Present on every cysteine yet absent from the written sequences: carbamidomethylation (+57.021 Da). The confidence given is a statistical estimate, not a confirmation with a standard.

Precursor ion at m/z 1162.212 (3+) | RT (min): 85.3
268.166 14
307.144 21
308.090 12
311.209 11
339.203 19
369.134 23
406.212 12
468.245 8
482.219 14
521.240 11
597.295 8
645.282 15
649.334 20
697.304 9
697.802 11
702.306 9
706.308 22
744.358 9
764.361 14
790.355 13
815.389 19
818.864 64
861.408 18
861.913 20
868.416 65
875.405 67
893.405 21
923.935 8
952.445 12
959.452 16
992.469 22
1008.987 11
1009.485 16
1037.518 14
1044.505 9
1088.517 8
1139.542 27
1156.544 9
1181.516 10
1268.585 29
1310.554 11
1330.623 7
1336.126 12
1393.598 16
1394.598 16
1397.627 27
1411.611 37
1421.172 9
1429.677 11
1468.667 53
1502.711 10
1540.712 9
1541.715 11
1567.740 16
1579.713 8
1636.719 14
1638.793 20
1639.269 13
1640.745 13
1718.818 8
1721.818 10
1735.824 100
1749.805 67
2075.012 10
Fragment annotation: y(2) = 307.144 | y(3) = 406.212 | y(4) = 521.240 | y(5) = 649.334 | y(6) = 764.361 | y(7) = 893.405 | y(8) = 992.469 | y(9) = 1139.542 | y(10) = 1268.585 | y(11) = 1397.627 | y(12) = 1468.667 | y(13) = 1567.740 | y(15) = 1735.824 | y(15)²⁺ = 868.416 | y(19)²⁺ = 1037.518 | b(3) = 369.134 | b(4) = 482.219 | b(5) = 645.282 | b(6) = 702.306 | b(7) = 815.389 | b(8) = 952.445 | b(10) = 1181.516 | b(11) = 1310.554 | b(12) = 1411.611 | b(12)²⁺ = 706.308 | b(14) = 1579.713 | b(14)²⁺ = 790.355 | b(15) = 1636.719 | b(15)²⁺ = 818.864 | b(16) = 1749.805 | b(16)²⁺ = 875.405 | b(17)²⁺ = 923.935 | b(18)²⁺ = 959.452 | b(19)²⁺ = 1008.987 | b(20)²⁺ = 1044.505 | b(12)-H2O = 1393.598 | b(12)-H2O²⁺ = 697.304 | a(16) = 1721.818 | p-NH3³⁺ = 1156.544 | internal GLP = 268.166 | internal PAGL = 339.203 | internal PAVAE = 468.245 | b(12)-H2O²⁺ M+1 = 697.802 | b(19)²⁺ M+1 = 1009.485 | b(12)-H2O M+1 = 1394.598
Top candidate: AHCIYGLHNDETPAGLPAVAEEFVEDKDVCK [confident]
Modifications: only the fixed ones
Calculated mass: 3483.6075 Da
Bonds covered: 25 of 30
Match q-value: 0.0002
Protein match: Albumin (ALB, P49065)
Location: 311-341
Taxon: Oryctolagus cuniculus
Measured neutral mass: 3483.614 Da
Order not fixed by the main ion series: A1-C3, N9-D10, P13-A14, C30-K31

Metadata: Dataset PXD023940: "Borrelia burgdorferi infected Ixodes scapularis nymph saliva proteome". The sample: organism: Ixodes scapularis; material: saliva. Digestion enzyme: trypsin. The peptides were measured on Q Exactive.